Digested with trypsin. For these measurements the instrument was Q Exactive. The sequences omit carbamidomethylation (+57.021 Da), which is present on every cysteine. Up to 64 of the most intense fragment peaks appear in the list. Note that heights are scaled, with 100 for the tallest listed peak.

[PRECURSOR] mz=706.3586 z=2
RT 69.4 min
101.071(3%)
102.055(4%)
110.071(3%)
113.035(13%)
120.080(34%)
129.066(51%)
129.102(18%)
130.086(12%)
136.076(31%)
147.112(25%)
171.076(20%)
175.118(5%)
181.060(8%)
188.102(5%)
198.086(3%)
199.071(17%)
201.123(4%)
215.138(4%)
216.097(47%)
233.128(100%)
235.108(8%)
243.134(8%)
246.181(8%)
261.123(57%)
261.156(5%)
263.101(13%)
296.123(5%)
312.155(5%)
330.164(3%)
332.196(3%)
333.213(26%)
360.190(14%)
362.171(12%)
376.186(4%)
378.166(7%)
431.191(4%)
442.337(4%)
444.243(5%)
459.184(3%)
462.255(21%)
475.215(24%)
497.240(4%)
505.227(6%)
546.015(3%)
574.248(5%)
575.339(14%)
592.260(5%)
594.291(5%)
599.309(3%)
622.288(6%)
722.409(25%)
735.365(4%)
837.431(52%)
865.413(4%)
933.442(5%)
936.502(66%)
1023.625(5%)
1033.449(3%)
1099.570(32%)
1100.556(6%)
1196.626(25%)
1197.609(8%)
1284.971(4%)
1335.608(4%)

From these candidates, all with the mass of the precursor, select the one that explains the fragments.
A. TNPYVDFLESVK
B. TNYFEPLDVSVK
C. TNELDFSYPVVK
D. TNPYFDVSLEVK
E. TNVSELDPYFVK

Answer: A
Tally of matched b and y ions: 11 for A, 6 for B, 4 for C, 7 for D and 4 for E.

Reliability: 99%
What each peak is:
147.11: y1
246.18: y2
333.21: y3
462.26: y4
575.34: y5
722.41: y6
837.43: y7
936.50: y8
1099.57: y9
1196.63: y10
216.10: b2
129.10: y1-H2O
130.09: y1-NH3
444.24: y4-H2O
198.09: b2-H2O
199.07: b2-NH3
296.12: b3-NH3
459.18: b4-NH3
933.44: b8-NH3
188.10: a2
215.14: internal LE-CO
233.13: internal PY-CO
235.11: internal DF-CO
243.13: internal LE
261.12: internal PY
263.10: internal DF
312.16: internal LES-H2O
330.16: internal LES
360.19: internal PYV
362.17: internal VDF
376.19: internal DFL
378.17: internal YVD
475.22: internal PYVD
505.23: internal DFLE
622.29: internal PYVDF
735.37: internal PYVDFL
102.06: imm(E)
120.08: imm(F)
136.08: imm(Y)